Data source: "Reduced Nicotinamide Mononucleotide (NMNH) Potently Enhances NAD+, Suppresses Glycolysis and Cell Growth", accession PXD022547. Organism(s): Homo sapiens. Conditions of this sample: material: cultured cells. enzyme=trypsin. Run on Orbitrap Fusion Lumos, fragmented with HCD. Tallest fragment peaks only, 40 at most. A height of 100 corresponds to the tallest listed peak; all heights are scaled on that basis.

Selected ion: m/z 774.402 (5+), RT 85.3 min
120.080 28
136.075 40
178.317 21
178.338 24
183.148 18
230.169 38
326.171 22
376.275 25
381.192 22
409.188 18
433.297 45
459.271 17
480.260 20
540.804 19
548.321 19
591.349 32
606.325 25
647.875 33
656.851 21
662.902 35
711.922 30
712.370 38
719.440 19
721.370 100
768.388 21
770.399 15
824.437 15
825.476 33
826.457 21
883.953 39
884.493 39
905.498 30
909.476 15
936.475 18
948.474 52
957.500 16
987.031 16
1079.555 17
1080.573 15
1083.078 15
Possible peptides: {"[TMT6plex]-RGFEVVYMTEPIDEYC[Carbamidomethyl]VQQLK[TMT6plex]EFDGK[TMT6plex]": "secure"}
Chemical formula: C166[13C]12H274N37[15N]3O51S2
Calculated mass: 3866.9832 Da
Explained intensity: 63%
Bond coverage: 15 of 25
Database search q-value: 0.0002
Protein: Heat shock protein HSP 90-beta (HSP90AB1, P08238)
Position in protein: 506-531
Species: Homo sapiens
Stretches of unproven order: R1-V6, P11-D13, V17-Q18, Q19-L20, E22-F23
Explained peaks: [(376.275, "y1 +K[TMT6plex]"), (433.297, "y2 +G"), (548.321, "y3 +D"), (824.437, "y5 +EF"), (591.349, "y6++ +K[TMT6plex]"), (711.922, "y8++ +QL"), (825.476, "y10++ +VQ"), (905.498, "y11++ +C[Carbamidomethyl]"), (987.031, "y12++ +Y"), (459.271, "b6++"), (540.804, "b7++ +Y"), (606.325, "b8++ +M"), (656.851, "b9++ +T"), (721.370, "b10++ +E"), (883.953, "b13++ +PID"), (948.474, "b14++ +E"), (712.370, "b10-H2O++"), (326.171, "int PID"), (120.080, "imm(F)"), (136.075, "imm(Y)"), (230.169, "intact tag")]